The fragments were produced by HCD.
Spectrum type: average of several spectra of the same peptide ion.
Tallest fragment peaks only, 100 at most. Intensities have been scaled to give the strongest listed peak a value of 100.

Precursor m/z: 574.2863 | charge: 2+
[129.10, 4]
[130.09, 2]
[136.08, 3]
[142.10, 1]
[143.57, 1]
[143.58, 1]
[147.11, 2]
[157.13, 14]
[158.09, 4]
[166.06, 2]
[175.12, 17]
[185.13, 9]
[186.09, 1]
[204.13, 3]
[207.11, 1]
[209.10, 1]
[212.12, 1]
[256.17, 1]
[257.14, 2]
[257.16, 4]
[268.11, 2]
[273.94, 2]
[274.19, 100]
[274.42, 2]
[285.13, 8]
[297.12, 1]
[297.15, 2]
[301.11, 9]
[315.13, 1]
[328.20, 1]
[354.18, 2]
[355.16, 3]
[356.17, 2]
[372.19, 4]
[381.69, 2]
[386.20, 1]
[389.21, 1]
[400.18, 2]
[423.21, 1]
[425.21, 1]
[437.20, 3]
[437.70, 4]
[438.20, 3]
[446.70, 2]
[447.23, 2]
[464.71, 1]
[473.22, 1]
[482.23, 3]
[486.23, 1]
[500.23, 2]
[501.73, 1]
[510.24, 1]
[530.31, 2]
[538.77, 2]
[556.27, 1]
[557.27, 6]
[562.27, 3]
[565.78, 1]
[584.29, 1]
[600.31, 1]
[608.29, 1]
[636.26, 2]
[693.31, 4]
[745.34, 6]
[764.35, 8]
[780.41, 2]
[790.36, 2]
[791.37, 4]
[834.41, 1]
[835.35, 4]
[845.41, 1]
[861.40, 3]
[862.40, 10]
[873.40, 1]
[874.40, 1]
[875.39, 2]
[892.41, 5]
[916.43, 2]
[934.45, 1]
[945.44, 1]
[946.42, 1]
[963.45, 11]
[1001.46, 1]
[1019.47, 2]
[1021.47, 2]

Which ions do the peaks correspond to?
297.15 y3, 425.21 y4, 562.27 y5, 693.31 y6, 764.35 y7, 892.41 y8, 446.70 y8²⁺, 963.45 y9, 482.23 y9²⁺, 538.77 y10²⁺, 185.13 b2, 256.17 b3, 875.39 y8-NH3, 438.20 y8-NH3²⁺, 946.42 y9-NH3, 157.13 a2, 565.78 parent-NH3²⁺

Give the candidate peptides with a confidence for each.
ALAQAMHQAGK, carrying a sodium ion in place of a proton (+21.982 Da) at an undetermined site
Reliability: high, 99%

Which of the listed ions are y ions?
y3, y4, y5, y6, y7, y8, y9 and y10.

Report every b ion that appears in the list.
b2 and b3.